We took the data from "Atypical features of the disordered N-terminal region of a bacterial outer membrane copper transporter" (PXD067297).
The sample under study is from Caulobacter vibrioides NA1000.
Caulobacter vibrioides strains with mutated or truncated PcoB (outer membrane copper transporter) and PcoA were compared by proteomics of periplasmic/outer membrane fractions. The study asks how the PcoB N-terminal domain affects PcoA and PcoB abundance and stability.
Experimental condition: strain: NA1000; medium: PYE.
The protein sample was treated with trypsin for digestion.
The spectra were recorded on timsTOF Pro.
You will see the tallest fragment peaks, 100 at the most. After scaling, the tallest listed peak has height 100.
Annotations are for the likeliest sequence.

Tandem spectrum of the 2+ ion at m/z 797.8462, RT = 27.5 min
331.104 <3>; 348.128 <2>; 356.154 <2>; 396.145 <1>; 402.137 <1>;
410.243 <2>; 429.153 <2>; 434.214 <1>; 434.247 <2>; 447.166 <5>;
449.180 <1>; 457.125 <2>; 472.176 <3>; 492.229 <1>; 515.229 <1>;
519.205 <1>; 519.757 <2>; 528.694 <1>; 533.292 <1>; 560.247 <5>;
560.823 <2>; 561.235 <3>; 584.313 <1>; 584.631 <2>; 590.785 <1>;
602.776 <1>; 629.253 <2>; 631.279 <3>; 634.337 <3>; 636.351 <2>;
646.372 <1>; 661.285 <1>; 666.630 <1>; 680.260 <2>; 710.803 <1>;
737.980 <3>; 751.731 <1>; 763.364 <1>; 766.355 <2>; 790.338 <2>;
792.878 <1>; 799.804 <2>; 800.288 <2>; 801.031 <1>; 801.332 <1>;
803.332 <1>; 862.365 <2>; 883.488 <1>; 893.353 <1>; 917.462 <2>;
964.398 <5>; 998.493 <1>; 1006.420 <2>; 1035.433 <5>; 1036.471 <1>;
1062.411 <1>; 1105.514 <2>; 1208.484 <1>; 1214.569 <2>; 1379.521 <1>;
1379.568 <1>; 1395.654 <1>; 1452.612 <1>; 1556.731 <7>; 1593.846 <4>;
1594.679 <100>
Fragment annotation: 533.292 -> y5, 634.337 -> y6, 801.332 -> y7, 964.398 -> y8, 1035.433 -> y9, 447.166 -> b5, 560.247 -> b6, 631.279 -> b7, 429.153 -> b5-H2O, 1594.679 -> precursor
Proposed peptide: SGC[+57.0215]AAIAYETVTDAK with a potassium ion in place of a proton (+37.956 Da); the site is not settled, toss-up, 40%
Observed mass: 1593.678 Da